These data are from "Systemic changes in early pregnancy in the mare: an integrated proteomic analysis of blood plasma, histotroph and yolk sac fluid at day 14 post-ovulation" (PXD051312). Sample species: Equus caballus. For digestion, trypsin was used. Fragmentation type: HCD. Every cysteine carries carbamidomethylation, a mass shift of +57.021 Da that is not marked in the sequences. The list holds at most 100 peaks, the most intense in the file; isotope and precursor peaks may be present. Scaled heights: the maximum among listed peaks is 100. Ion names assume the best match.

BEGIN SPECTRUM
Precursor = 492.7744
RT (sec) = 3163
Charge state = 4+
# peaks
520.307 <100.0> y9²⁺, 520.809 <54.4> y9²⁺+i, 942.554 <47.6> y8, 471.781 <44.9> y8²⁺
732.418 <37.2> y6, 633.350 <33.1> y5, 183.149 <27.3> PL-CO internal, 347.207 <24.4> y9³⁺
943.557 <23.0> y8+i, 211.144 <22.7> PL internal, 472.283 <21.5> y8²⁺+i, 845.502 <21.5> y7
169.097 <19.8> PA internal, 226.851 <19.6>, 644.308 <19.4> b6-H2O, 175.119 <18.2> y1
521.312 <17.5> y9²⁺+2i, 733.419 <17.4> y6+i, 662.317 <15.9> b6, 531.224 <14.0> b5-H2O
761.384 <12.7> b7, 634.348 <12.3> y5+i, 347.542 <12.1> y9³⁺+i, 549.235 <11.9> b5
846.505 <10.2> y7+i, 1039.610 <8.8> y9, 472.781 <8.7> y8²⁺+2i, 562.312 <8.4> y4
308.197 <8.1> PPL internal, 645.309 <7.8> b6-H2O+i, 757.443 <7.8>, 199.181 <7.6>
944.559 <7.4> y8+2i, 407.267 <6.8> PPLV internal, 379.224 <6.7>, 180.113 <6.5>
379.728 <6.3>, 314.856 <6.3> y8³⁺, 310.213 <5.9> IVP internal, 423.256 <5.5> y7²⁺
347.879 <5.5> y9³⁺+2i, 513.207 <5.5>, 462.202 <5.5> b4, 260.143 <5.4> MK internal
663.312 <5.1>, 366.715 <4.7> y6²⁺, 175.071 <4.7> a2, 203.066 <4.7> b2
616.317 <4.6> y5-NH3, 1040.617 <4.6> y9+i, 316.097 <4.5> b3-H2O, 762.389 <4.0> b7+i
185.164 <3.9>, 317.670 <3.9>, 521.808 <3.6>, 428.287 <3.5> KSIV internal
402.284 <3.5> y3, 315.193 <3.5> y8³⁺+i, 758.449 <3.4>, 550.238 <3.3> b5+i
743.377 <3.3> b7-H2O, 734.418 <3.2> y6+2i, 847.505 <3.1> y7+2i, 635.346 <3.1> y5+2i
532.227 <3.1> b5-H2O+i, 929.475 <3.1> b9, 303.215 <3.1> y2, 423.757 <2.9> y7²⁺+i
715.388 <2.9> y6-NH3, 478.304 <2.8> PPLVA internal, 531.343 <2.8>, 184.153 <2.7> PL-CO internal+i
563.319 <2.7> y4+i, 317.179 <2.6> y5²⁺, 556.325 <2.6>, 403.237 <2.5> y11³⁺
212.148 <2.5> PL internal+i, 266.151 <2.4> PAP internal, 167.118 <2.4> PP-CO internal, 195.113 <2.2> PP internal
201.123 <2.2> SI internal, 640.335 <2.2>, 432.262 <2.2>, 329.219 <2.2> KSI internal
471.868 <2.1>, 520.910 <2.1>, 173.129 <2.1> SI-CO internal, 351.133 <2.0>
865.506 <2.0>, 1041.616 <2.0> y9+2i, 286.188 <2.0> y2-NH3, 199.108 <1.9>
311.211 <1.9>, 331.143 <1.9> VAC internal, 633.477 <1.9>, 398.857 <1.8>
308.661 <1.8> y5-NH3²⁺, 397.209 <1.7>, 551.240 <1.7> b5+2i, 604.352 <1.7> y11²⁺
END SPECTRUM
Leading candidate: DSMKSIVPAPPLVACVKR (0.99)
Modifications: only the fixed ones; Formula: C86H150N24O24S2; Mass error: -0.6 ppm; Backbone bonds with an ion: 14 of 17; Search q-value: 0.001; Order not shown by the fragments: D1-S2, M3-K4, P8-A9